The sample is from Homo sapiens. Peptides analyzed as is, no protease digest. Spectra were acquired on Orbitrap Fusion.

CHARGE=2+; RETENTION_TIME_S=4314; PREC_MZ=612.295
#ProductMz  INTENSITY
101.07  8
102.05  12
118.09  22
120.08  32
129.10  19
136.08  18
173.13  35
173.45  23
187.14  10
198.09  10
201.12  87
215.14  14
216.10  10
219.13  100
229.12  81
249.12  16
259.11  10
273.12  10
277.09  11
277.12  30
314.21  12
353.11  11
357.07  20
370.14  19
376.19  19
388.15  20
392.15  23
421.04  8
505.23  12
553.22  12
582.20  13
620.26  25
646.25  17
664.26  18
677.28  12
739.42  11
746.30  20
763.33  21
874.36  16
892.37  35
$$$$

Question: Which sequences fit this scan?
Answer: VEFEDGSQLTV
Probability correct: 99%

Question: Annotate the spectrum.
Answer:
mz,ion
102.05,imm E
118.09,y1
120.08,imm F
187.14,int(LT-CO)
198.09,int(SQ-H2O)
201.12,a2
215.14,int(LT)
216.10,int(SQ)
219.13,y2
229.12,b2
249.12,int(EF-CO)
259.11,int(EF-H2O)
273.12,int(GSQ)
277.12,int(EF)
314.21,y3-H2O
376.19,b3
388.15,int(DGSQ)
392.15,int(FED)
505.23,b4
620.26,b5
677.28,b6
746.30,b7-H2O
874.36,b8-H2O
892.37,b8

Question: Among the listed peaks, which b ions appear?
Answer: b2, b3, b4, b5, b6 and b8.

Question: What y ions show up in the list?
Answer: y1 and y2.